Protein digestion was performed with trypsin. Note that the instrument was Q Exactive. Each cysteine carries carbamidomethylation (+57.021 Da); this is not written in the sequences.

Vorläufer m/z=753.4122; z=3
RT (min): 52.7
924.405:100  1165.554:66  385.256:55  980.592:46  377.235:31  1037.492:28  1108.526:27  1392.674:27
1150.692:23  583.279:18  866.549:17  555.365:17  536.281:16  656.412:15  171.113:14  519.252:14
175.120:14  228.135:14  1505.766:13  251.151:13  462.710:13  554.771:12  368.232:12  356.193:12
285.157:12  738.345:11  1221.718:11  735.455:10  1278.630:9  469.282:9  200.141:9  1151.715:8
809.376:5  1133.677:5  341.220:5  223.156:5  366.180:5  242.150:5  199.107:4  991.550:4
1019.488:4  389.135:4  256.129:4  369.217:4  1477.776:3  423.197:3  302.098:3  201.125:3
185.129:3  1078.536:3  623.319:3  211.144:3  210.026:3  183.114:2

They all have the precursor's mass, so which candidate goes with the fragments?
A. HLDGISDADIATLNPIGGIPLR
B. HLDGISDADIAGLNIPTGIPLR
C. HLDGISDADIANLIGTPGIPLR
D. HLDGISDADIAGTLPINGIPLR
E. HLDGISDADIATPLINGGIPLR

It is B, HLDGISDADIAGLNIPTGIPLR.

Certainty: firm
What each peak is: [(924.41, "b9"), (1165.55, "b12"), (385.26, "y3"), (980.59, "y9"), (377.24, "y7²⁺"), (1037.49, "b10"), (1108.53, "b11"), (1392.67, "b14"), (1150.69, "y11"), (583.28, "b12²⁺"), (866.55, "y8"), (555.37, "y5"), (536.28, "b5"), (656.41, "y6"), (171.11, "internal-GI"), (519.25, "b10²⁺"), (175.12, "y1"), (228.14, "internal-LN"), (1505.77, "b15"), (251.15, "b2"), (462.71, "b9²⁺"), (554.77, "b11²⁺"), (368.23, "y3-NH3"), (356.19, "internal-AGLN"), (285.16, "internal-GLN"), (738.35, "b7"), (1221.72, "y12"), (735.46, "y7-H2O"), (1278.63, "b13"), (200.14, "internal-LN-CO"), (809.38, "b8"), (1133.68, "y11-NH3"), (341.22, "internal-LNI"), (223.16, "a2"), (366.18, "b3"), (242.15, "internal-IAG"), (199.11, "internal-PT"), (1019.49, "b10-H2O"), (256.13, "internal-PTG"), (369.22, "internal-IPTG"), (1477.78, "a15"), (423.20, "b4"), (302.10, "internal-DAD"), (201.13, "internal-IS"), (185.13, "internal-IA"), (623.32, "b6"), (211.14, "internal-IP"), (183.11, "internal-IS-H2O")]